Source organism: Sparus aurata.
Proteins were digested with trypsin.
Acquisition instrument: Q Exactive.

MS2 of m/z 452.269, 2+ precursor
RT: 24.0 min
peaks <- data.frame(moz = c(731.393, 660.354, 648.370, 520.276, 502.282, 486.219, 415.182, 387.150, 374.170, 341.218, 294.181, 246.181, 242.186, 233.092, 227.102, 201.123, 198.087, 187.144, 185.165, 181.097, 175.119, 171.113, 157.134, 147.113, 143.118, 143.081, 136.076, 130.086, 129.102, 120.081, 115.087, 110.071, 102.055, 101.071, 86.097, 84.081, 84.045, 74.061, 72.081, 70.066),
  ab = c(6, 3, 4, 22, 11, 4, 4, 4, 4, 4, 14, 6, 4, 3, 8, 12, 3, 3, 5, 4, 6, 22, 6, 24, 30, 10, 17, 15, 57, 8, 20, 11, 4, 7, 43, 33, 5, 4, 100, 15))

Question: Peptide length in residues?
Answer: A total of 8 residues.

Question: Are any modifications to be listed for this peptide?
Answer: Negative.

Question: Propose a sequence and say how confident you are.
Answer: AALKPEFK (confident)

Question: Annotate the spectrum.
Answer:
m/z 70.066: immonium P
m/z 84.045: immonium E-H2O
m/z 84.081: immonium K-NH3
m/z 86.097: immonium L/I
m/z 102.055: immonium E
m/z 115.087: a2
m/z 120.081: immonium F
m/z 129.102: y1-H2O
m/z 130.086: y1-NH3
m/z 143.081: b2
m/z 147.113: y1
m/z 294.181: y2
m/z 374.170: int PEF
m/z 520.276: y4
m/z 648.370: y5

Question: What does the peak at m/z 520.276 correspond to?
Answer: That's y4 at m/z 520.276, in other words the last 4 residues (PEFK), charge 1+.

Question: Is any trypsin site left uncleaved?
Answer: The peptide contains none.

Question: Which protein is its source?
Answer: ATP synthase F1 subunit epsilon (atp5f1e, A0A671VJG6), residues 25 to 32; the same sequence is also encoded elsewhere (other genes: 1).

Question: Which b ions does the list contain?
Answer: b2.